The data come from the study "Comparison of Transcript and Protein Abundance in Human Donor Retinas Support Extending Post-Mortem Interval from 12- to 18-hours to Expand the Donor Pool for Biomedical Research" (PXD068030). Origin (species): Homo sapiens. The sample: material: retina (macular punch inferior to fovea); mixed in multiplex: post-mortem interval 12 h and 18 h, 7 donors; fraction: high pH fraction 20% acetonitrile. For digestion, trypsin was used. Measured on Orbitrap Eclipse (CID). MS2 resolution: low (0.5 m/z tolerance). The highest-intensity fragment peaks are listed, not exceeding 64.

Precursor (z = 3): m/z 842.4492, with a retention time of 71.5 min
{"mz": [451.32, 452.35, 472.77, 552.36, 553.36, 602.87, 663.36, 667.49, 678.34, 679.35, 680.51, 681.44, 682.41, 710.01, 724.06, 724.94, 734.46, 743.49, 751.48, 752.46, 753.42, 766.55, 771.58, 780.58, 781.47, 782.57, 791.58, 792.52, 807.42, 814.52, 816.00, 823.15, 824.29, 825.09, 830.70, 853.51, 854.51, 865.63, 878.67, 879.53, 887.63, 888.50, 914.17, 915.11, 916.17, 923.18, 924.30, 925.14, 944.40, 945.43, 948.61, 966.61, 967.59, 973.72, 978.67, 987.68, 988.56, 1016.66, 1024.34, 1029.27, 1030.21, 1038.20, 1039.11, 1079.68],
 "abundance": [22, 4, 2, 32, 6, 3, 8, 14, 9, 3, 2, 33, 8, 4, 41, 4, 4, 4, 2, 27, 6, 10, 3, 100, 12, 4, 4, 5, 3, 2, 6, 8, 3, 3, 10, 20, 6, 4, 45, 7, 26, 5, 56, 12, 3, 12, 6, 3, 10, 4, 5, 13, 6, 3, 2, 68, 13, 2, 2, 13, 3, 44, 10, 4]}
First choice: [TMTpro]-EEDEHPYELLLTAETK[TMTpro] (confidence 0.99)
Elemental formula: C100[13C]14H179N21[15N]4O38; Monoisotopic mass: 2524.3194 Da; Share of listed intensity explained: 80%; Bond coverage: 11 of 15; Protein: Ankyrin repeat and SAM domain-containing protein 1A (ANKS1A, Q92625); Order taken from the database: E1-D3, P6-E8
Fragment annotation:
451.32  y1
452.35  y1 isotope
472.77  b5^2
552.36  y2
553.36  y2 isotope
663.36  y3-H2O
667.49  b8^2
678.34  b3
679.35  b3 isotope
681.44  y3
682.41  y3 isotope
724.06  b9^2
752.46  y4
753.42  y4 isotope
780.58  b10^2
791.58  y11^2
807.42  b4
853.51  y5
854.51  y5 isotope
878.67  b12-H2O^2
887.63  b12^2
914.17  b13-H2O^2
923.18  b13^2
944.40  b5
945.43  b5 isotope
948.61  y6-H2O
966.61  y6
967.59  y6 isotope
987.68  b14^2
1029.27  b15-H2O^2
1038.20  b15^2
1079.68  y7